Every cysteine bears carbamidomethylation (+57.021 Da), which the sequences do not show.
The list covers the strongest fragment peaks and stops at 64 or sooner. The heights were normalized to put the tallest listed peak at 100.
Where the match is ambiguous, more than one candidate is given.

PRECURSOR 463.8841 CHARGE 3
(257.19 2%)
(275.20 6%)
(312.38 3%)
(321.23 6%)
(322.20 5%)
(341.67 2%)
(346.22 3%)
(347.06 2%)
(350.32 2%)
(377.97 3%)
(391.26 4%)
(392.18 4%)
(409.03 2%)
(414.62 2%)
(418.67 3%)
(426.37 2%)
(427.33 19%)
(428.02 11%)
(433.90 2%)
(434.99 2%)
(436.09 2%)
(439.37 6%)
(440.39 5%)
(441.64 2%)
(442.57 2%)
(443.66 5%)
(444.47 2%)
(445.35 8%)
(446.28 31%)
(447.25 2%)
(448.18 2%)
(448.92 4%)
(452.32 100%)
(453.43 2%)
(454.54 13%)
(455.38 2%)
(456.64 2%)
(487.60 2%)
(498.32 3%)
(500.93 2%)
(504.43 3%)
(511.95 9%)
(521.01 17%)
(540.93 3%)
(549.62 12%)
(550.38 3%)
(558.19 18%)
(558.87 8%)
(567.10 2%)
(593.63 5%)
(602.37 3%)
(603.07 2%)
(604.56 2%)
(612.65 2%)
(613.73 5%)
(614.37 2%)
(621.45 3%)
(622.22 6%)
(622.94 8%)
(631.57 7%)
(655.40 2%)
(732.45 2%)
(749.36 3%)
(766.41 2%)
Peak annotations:
  275.20 y2 +KK
  452.32 y7^2
  521.01 y8^2 +H
  749.36 b5
  558.19 b8^2 +HND
  511.95 y8-H2O^2
  549.62 b8-H2O^2 or b8-NH3^2
Proposed peptides: {"WYHFDHNDKK": "confident"}
Error: +3.1 ppm | Matched intensity: 41% | Cleavages seen: 4 of 9 | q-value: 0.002 | Protein: Proteasome subunit beta type-6 (PRE7, P23724) | Location: 93-102 | Neutral mass: 1388.630 Da

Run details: Taxon: Saccharomyces cerevisiae. The study seeks yeast proteins whose older copies are preferentially retained by mother cells at division, which may contribute to replicative aging. Virgin G1 cells were grown through one synchronized cycle while newly synthesized proteins were labelled with stable-isotope amino acids; mother and daughter cells were then separated and their proteomes analysed in three datasets, each fractionated. Sample conditions: run type: fraction series; material: daughter cells; time: one synchronized cell cycle from virgin G1 cells; fraction: 16. Protease: trypsin. Note that the instrument was LTQ Orbitrap. MS2 resolution: low (0.5 m/z tolerance).